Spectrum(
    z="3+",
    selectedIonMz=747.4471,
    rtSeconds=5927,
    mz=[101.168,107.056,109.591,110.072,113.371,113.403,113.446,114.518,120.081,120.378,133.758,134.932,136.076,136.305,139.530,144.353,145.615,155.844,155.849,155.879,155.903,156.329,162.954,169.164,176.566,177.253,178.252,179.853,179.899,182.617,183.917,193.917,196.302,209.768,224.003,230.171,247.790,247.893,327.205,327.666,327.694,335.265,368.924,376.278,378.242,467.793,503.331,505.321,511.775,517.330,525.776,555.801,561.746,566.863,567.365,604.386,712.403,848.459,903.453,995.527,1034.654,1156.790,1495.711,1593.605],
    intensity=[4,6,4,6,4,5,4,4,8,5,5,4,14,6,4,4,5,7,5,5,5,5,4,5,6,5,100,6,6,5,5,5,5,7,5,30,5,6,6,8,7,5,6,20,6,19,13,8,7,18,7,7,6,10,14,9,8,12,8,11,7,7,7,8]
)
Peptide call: (+229.16)-K(+229.16)PYSVVLFDEVEK(+229.16)
Confidence: 99%
Modified residues: a TMT 6/10/11-plex tag on the N-terminus, a TMT 6/10/11-plex tag on K1 and a TMT 6/10/11-plex tag on K13
Formula: C97[13C]12H173N18[15N]3O28
Precursor mass error: +5.4 ppm
Cleavages seen: 8 of 12
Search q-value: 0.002
Source protein: Chaperone protein ClpB (clpB, B8FXB9)
Protein positions: 672-684
Species: Desulfitobacterium hafniense
Observed mass: 2239.319 Da
Residues the ladder does not order: K1-S4, D9-E10
Annotated peaks: tag ion 230.171; y1 376.278; b4++ 467.793; b5++ 517.330; imm. Y 136.076; b6++ iso1 567.365; y5 848.459; y6 995.527; b6++ 566.863; y3 604.386; y2 505.321; imm. F 120.081

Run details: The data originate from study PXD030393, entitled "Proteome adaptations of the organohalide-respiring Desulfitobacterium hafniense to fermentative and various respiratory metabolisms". The origin of the sample is Desulfitobacterium hafniense DCB-2. Sample details: strain: DCB-2; material: cells; extract: OFF-Gel peptide fraction; fraction: 03. The peptides come from proteins digested with trypsin. Precursors were fragmented using HCD; instrument: Orbitrap Fusion Lumos.